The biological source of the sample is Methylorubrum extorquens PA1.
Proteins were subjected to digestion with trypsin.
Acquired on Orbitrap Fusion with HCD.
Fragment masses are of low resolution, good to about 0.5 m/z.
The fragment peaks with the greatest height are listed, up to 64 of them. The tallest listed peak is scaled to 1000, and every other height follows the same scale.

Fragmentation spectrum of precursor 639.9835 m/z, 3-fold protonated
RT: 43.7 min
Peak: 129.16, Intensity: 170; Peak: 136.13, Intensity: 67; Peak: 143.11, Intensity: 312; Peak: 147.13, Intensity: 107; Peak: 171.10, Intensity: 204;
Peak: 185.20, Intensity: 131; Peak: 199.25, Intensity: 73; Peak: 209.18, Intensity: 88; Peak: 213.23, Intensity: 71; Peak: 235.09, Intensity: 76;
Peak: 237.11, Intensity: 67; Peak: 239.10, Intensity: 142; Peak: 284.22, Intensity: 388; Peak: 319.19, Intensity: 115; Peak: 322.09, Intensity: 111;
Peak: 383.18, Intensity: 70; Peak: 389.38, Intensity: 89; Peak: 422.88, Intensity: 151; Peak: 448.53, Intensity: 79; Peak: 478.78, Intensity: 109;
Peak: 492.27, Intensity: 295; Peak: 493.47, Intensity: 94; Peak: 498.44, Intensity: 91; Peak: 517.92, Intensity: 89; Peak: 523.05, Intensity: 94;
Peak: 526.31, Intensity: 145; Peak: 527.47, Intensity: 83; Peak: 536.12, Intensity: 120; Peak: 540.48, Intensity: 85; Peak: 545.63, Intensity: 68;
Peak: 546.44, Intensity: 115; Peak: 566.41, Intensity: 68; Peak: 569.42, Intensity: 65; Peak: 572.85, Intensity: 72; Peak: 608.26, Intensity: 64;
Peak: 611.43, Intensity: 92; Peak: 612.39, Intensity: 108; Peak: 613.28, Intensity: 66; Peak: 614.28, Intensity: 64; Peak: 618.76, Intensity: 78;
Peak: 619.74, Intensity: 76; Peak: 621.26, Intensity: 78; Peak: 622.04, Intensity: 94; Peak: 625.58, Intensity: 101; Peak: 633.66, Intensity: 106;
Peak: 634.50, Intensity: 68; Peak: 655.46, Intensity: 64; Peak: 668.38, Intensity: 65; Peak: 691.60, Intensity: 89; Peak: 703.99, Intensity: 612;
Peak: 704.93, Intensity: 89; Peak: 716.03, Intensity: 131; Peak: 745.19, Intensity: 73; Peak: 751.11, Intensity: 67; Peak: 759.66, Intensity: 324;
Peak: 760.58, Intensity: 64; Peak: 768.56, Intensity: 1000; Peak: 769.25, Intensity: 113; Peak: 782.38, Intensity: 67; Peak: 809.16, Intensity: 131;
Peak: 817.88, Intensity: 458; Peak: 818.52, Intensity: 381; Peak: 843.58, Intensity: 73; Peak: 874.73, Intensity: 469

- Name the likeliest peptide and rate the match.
  GLLVEGEWHDKGYDTAK [confident]

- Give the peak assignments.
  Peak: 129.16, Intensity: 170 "y1-H2O"; Peak: 136.13, Intensity: 67 "Y immonium"; Peak: 143.11, Intensity: 312 "a2"; Peak: 147.13, Intensity: 107 "y1"; Peak: 171.10, Intensity: 204 "b2";
Peak: 185.20, Intensity: 131 "unknown"; Peak: 199.25, Intensity: 73 "unknown"; Peak: 209.18, Intensity: 88 "unknown"; Peak: 213.23, Intensity: 71 "unknown"; Peak: 235.09, Intensity: 76 "unknown";
Peak: 237.11, Intensity: 67 "unknown"; Peak: 239.10, Intensity: 142 "unknown"; Peak: 284.22, Intensity: 388 "b3"; Peak: 319.19, Intensity: 115 "y3"; Peak: 322.09, Intensity: 111 "unknown";
Peak: 383.18, Intensity: 70 "b4"; Peak: 389.38, Intensity: 89 "unknown"; Peak: 422.88, Intensity: 151 "unknown"; Peak: 448.53, Intensity: 79 "unknown"; Peak: 478.78, Intensity: 109 "unknown";
Peak: 492.27, Intensity: 295 "unknown"; Peak: 493.47, Intensity: 94 "unknown"; Peak: 498.44, Intensity: 91 "unknown"; Peak: 517.92, Intensity: 89 "y9++"; Peak: 523.05, Intensity: 94 "unknown";
Peak: 526.31, Intensity: 145 "unknown"; Peak: 527.47, Intensity: 83 "unknown"; Peak: 536.12, Intensity: 120 "unknown"; Peak: 540.48, Intensity: 85 "unknown"; Peak: 545.63, Intensity: 68 "unknown";
Peak: 546.44, Intensity: 115 "unknown"; Peak: 566.41, Intensity: 68 "unknown"; Peak: 569.42, Intensity: 65 "b6"; Peak: 572.85, Intensity: 72 "unknown"; Peak: 608.26, Intensity: 64 "unknown";
Peak: 611.43, Intensity: 92 "unknown"; Peak: 612.39, Intensity: 108 "unknown"; Peak: 613.28, Intensity: 66 "unknown"; Peak: 614.28, Intensity: 64 "unknown"; Peak: 618.76, Intensity: 78 "unknown";
Peak: 619.74, Intensity: 76 "unknown"; Peak: 621.26, Intensity: 78 "unknown"; Peak: 622.04, Intensity: 94 "unknown"; Peak: 625.58, Intensity: 101 "unknown"; Peak: 633.66, Intensity: 106 "unknown";
Peak: 634.50, Intensity: 68 "unknown"; Peak: 655.46, Intensity: 64 "unknown"; Peak: 668.38, Intensity: 65 "unknown"; Peak: 691.60, Intensity: 89 "unknown"; Peak: 703.99, Intensity: 612 "y12++";
Peak: 704.93, Intensity: 89 "unknown"; Peak: 716.03, Intensity: 131 "unknown"; Peak: 745.19, Intensity: 73 "unknown"; Peak: 751.11, Intensity: 67 "unknown"; Peak: 759.66, Intensity: 324 "unknown";
Peak: 760.58, Intensity: 64 "unknown"; Peak: 768.56, Intensity: 1000 "y13++"; Peak: 769.25, Intensity: 113 "unknown"; Peak: 782.38, Intensity: 67 "y7"; Peak: 809.16, Intensity: 131 "unknown";
Peak: 817.88, Intensity: 458 "y14++"; Peak: 818.52, Intensity: 381 "unknown"; Peak: 843.58, Intensity: 73 "unknown"; Peak: 874.73, Intensity: 469 "y15++"

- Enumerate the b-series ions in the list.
  b2, b3, b4 and b6.

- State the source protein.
  Glutathione S-transferase family protein (KEC54_12705, A0AAX3WPB7), residues 2 to 18; number of other genes with the same peptide: 2.